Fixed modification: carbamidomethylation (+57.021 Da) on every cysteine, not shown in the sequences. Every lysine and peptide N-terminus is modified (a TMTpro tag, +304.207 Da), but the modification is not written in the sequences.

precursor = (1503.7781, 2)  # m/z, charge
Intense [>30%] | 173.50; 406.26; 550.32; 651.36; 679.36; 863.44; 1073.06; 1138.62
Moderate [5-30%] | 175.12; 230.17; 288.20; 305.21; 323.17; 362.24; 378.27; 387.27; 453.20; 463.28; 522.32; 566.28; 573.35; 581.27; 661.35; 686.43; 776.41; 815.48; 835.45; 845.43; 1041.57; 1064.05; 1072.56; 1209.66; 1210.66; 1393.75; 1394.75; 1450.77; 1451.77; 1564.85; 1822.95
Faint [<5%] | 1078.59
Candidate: TGSEPSPPQGGGSLGPSAPPEEIWVLR
Posterior probability: 0.99
Mods: only the fixed ones | Elemental formula: C127[13C]7H209N33[15N]2O43 | Intensity explained: 83% | Backbone bonds with an ion: 17 of 26 | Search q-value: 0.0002 | Protein's organism: Rattus norvegicus | Neutral mass: 3005.542 Da | Order not shown by the fragments: P7-L14, P16-S17, P20-E21
Annotation: y(1) = 175.12, y(2) = 288.20, y(3) = 387.27, y(4) = 573.35, y(5) = 686.43, y(6) = 815.48, y(8) = 1041.57, y(9) = 1138.62, y(10) = 1209.66, y(12) = 1393.75, y(13) = 1450.77, y(21)^2 = 1072.56, b(1) = 406.26, b(2) = 463.28, b(3) = 550.32, b(4) = 679.36, b(5) = 776.41, b(6) = 863.44, y(21)-NH3^2 = 1064.05, b(4)-H2O = 661.35, b(6)-H2O = 845.43, a(1) = 378.27, a(3) = 522.32, a(4) = 651.36, a(6) = 835.45, PPQ internal = 323.17, PPEE internal = 453.20, PPEEI internal = 566.28, intact tag = 305.21, y(10) isotope = 1210.66, y(12) isotope = 1394.75, y(13) isotope = 1451.77

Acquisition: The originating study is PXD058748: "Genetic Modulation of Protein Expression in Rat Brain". The sample was prepared from Rattus norvegicus. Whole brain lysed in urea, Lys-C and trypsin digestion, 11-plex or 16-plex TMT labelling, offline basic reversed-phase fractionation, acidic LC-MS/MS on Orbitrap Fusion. Experimental condition: material: whole brain. Digested with trypsin. MS/MS on Orbitrap Fusion, fragmentation by HCD.